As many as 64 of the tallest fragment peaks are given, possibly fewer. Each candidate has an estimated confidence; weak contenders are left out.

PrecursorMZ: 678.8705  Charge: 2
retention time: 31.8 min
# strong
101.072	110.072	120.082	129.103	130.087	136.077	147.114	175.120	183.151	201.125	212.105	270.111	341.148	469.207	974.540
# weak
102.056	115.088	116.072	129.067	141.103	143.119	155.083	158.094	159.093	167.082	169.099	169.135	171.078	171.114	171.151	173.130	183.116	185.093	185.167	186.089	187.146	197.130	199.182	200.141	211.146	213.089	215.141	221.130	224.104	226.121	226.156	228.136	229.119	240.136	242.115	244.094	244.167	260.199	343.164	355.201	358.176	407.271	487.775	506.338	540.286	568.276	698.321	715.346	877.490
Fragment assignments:
Q immonium: 101.07
E immonium: 102.06
F immonium: 120.08
y1-H2O: 129.10
y1-NH3: 130.09
y1: 147.11
a3: 242.12
y2: 260.20
b3: 270.11
internal PNE: 341.15
y3: 407.27
internal PNEQ: 469.21
y8^2+: 487.78
y4: 506.34
internal PNEQV: 568.28
internal PNEQVF: 715.35
y7: 877.49
y8: 974.54
Proposed peptides: {"GDPIPNEQVFIK": 0.99}
Formula: C62H97N15O19 | Precursor error: +13.2 ppm | Bond coverage: 7 of 11 | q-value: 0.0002 | Neutral mass: 1355.726 Da | Order not shown by the fragments: G1-P3, N6-Q8

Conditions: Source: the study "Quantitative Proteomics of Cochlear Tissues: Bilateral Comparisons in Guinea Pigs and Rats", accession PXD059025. Species in the dataset: Rattus norvegicus and Cavia porcellus. Sample conditions: run type: fraction series; material: cochlea (whole tissue); health: healthy; extract: SDS-PAGE in-gel trypsin digest; fraction: gel slice 2. The protease used was trypsin. Instrument and fragmentation method: Q Exactive, HCD.